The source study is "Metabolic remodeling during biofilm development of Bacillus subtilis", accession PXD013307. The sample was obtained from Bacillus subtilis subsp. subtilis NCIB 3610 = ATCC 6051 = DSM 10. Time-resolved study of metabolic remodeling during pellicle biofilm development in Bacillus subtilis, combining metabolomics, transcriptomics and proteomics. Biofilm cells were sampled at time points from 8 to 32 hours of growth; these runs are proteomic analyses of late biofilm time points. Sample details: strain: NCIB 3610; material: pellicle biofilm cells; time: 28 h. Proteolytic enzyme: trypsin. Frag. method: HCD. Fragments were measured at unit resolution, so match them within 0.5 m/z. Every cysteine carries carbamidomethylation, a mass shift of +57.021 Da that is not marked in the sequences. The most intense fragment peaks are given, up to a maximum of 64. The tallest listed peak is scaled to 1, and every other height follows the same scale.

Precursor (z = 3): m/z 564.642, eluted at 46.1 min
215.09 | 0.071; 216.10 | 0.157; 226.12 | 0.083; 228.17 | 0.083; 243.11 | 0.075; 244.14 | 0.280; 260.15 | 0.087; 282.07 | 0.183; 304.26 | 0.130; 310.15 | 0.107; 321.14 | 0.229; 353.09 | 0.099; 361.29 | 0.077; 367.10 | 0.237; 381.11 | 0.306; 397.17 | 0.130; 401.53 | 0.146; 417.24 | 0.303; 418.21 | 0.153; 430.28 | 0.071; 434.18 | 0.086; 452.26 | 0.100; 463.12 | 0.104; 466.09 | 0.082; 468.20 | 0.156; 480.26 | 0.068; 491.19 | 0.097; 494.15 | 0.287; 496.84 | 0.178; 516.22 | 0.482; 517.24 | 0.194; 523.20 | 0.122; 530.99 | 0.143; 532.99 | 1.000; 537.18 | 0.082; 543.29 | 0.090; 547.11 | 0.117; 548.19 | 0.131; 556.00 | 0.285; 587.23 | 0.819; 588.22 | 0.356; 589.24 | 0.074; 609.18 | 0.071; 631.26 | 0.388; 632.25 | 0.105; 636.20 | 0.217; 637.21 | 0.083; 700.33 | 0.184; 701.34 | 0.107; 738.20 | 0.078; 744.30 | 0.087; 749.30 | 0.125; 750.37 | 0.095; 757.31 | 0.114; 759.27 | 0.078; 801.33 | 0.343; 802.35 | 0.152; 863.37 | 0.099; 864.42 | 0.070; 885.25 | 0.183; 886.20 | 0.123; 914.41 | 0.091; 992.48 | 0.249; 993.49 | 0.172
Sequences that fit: {"AEQHGIINELAVLER": "near certain, 99%"}
Modified residues: none | Formula: C73H122N22O24 | Calculated monoisotopic mass: 1690.9002 Da | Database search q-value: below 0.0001 | From protein: Uncharacterized protein YfhH (yfhH, O31576) | Location: 27-41 | Organism: Bacillus subtilis | Precursor neutral mass: 1690.904 Da | Order taken from the database: A1-H4, L13-E14
Assignments: y3 at 417.24 | b4 at 466.09 | b9++ at 496.84 | y4 at 516.22 | y4 13C at 517.24 | b5 at 523.20 | y5 at 587.23 | y5 13C at 588.22 | b6 at 636.20 | b6 13C at 637.21 | y6 at 700.33 | y6 13C at 701.34 | b7 at 749.30 | b14++ at 759.27 | b8 at 863.37 | b8 13C at 864.42 | b9 at 992.48 | b9 13C at 993.49